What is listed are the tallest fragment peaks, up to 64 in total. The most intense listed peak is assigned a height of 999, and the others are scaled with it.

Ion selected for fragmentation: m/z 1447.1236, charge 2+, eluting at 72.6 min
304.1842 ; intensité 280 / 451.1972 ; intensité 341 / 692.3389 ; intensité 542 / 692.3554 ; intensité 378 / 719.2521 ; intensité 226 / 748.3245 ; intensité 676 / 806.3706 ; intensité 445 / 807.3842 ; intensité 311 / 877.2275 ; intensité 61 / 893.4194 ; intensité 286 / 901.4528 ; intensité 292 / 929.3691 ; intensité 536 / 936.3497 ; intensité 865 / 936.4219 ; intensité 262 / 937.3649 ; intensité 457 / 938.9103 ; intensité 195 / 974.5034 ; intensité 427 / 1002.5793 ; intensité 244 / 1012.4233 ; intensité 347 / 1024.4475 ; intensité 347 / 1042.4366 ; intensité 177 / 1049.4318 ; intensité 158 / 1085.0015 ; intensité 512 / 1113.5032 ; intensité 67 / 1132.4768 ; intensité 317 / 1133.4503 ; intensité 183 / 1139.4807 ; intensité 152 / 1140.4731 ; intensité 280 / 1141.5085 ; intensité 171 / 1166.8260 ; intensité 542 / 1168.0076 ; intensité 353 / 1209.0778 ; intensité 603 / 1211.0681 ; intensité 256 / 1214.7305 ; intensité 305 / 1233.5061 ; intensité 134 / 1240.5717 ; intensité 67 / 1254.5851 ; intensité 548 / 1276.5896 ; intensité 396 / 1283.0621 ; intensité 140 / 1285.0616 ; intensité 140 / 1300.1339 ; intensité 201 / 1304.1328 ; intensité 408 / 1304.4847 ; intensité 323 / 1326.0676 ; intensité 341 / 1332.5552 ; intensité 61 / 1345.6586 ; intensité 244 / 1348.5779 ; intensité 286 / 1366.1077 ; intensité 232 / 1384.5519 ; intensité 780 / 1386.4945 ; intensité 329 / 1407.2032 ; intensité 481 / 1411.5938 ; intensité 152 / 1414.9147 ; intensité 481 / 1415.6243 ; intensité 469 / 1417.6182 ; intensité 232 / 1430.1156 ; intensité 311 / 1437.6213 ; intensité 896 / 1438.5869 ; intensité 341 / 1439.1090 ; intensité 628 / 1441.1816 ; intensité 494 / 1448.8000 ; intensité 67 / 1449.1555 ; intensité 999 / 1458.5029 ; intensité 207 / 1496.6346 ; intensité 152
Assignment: EAQNTC[+71.0371]AM[+15.9949]LTTFNEIDMSNIQEM[+15.9949]R
Posterior probability: 0.90
Mods: propionamide on C6, oxidation on M8 and oxidation on M23
Elemental formula: C116H189N33O45S4
Explained intensity: 22%
Bond coverage: 10 of 23
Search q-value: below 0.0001
From protein: Dihydrolipoyllysine-residue succinyltransferase component of 2-oxoglutarate dehydrogenase complex, mitochondrial (DLST, P36957)
Position in protein: 240-263
Neutral mass: 2892.233 Da
Fragment annotation:
| m/z | ion |
|---|---|
| 451.1972 | y3 +EM[+15.9949]R |
| 692.3389 | y5 +IQ |
| 806.3706 | y6 +N |
| 893.4194 | y7 +S |
| 1024.4475 | y8 +M |
| 1139.4807 | y9 +D |
| 748.3245 | y12++ +NEI |
| 1283.0621 | y21++ |
| 936.3497 | b8 |
| 1049.4318 | b9 +L |
| 1132.4768 | b10-H2O |
| 1133.4503 | b10-NH3 |
| 1233.5061 | b11-H2O |
| 1438.5869 | precursor-NH3++ |

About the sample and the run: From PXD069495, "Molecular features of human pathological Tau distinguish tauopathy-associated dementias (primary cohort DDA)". The sample is from Homo sapiens. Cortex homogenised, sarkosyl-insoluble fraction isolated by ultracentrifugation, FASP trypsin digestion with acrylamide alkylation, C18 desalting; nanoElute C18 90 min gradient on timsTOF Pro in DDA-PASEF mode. Conditions of this sample: material: cerebral cortex; clinical group: chronic traumatic encephalopathy; extract: sarkosyl-insoluble fraction. Proteins were cut into peptides with trypsin. The data come from timsTOF Pro.